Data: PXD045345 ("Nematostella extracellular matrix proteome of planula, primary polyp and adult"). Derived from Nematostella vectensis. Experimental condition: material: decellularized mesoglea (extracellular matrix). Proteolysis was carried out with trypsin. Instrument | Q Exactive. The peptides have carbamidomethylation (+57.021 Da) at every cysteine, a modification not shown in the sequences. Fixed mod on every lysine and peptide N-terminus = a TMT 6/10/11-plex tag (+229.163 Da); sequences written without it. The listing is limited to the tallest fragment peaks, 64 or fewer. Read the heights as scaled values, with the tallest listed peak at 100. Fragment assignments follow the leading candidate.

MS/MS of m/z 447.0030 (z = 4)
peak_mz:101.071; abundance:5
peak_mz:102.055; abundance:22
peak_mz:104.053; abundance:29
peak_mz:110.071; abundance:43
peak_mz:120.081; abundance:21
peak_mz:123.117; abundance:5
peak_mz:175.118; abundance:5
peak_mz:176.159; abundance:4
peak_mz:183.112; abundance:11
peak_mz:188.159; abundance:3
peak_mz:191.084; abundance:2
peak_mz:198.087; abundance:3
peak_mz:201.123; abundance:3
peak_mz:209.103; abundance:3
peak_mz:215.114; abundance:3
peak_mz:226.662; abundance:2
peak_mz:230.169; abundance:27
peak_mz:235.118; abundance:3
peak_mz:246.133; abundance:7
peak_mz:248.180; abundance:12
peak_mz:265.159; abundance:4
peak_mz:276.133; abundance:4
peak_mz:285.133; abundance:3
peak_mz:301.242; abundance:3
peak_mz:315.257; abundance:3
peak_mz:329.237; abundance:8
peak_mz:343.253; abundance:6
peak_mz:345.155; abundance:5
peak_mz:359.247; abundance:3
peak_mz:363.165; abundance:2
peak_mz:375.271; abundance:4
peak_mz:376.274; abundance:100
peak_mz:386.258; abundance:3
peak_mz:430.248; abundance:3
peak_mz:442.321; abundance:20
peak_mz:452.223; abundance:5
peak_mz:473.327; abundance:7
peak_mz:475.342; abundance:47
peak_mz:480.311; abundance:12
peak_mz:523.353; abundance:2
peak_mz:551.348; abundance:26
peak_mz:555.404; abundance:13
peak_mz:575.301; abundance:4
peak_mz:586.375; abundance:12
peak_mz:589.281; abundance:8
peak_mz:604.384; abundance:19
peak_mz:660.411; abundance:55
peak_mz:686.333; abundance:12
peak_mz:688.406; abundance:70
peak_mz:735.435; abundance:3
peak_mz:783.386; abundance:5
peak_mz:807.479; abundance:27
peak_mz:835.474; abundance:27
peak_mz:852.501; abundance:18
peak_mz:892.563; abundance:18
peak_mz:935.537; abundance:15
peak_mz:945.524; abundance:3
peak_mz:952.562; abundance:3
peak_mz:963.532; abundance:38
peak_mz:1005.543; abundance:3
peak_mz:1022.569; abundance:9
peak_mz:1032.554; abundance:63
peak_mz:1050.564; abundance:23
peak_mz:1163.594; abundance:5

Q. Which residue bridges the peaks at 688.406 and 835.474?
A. The peaks are 147.068 apart, matching phenylalanine (F) with residue mass 147.068.

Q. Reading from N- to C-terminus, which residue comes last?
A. K = lysine.

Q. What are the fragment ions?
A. 376.274 y1 +K | 475.342 y2 +V | 604.384 y3 +E | 343.253 b1 +L | 480.311 b2 +H | 551.348 b3 +A | 688.406 b4 +H | 835.474 b5 +F | 963.532 b6 +Q | 1050.564 b7 +S | 359.247 y1-NH3 | 586.375 y3-H2O | 945.524 b6-H2O | 1032.554 b7-H2O | 1163.594 b8-H2O | 315.257 a1 | 523.353 a3 | 660.411 a4 | 807.479 a5 | 935.537 a6 | 1022.569 a7 | 209.103 HA internal | 276.133 FQ internal | 285.133 HF internal | 345.155 FQS-H2O internal | 363.165 FQS internal | 101.071 immonium Q | 102.055 immonium E | 104.053 immonium M | 110.071 immonium H | 120.081 immonium F | 230.169 intact tag

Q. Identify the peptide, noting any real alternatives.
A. LHAHFQSMEVK
P(correct): 99%
Close rivals: none

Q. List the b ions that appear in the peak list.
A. b1, b2, b3, b4, b5, b6 and b7.

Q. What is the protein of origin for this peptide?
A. Ras-related GTP-binding protein (NEMVEDRAFT_v1g188861, A7SEE4), residues 246 to 256.

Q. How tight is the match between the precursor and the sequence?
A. The calculated m/z is 447.0025, so the error is +1.1 ppm.